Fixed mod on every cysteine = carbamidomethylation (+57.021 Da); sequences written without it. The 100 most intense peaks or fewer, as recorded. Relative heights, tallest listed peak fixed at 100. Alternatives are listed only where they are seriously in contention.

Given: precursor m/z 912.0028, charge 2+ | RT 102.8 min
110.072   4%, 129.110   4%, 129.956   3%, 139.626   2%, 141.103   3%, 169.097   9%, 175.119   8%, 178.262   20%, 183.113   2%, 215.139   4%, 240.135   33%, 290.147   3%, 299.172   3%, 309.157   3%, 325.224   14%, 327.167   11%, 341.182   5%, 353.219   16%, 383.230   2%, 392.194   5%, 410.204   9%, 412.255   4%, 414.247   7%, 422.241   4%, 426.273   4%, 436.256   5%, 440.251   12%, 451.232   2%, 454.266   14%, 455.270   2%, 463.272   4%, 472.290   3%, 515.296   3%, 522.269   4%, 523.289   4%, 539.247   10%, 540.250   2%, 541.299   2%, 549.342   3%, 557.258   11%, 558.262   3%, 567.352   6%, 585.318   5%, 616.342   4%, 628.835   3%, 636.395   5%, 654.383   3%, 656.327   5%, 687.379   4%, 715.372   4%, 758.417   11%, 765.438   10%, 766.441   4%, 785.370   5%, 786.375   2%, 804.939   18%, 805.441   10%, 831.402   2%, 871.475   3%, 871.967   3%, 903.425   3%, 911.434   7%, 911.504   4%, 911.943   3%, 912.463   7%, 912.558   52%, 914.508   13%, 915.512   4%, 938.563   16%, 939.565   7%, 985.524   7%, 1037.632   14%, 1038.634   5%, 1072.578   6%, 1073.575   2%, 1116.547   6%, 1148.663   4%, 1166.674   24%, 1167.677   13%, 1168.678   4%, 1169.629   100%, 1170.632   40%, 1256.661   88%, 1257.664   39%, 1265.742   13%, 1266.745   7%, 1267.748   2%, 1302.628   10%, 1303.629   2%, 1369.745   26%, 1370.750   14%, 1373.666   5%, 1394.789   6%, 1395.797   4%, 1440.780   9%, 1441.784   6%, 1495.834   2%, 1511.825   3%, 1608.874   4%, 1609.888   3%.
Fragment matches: PA-CO internal 141.103, PA internal 169.097, y1 175.119, b2 215.139, PAA internal 240.135, AGVA internal 299.172, TPAA internal 341.182, PAAI internal 353.219, b4 383.230, y4 414.247, a5 426.273, b5-H2O 436.256, PAAIS internal 440.251, b5 454.266, b5 isotope 455.270, y5 515.296, b6-H2O 549.342, b6 567.352, y13²⁺ 585.318, y6 616.342, y14²⁺ 628.835, b7 654.383, y7 687.379, y8 758.417, y18²⁺ 804.939, y18²⁺ isotope 805.441, y10 914.508, y10 isotope 915.512, y12 1072.578, y12 isotope 1073.575, y13 1169.629, y13 isotope 1170.632, y14 1256.661, y14 isotope 1257.664, y15 1369.745, y15 isotope 1370.750, y16 1440.780, y16 isotope 1441.784, y17 1511.825, y18 1608.874, y18 isotope 1609.888
Candidate peptides:
1. ITPAAISPSAGVAATTPAAR, probability 99%
Mods: none
Formula: C79H135N23O26
Calculated monoisotopic mass: 1821.9949 Da
Bond coverage: 14 of 19
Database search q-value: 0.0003
Residues the ladder does not order: I1-T2, S9-A10, G11-V12, P17-A19

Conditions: The analysed material came from Rhizobium etli CFN 42. Enzyme: trypsin. Precursors were fragmented using HCD; instrument: LTQ.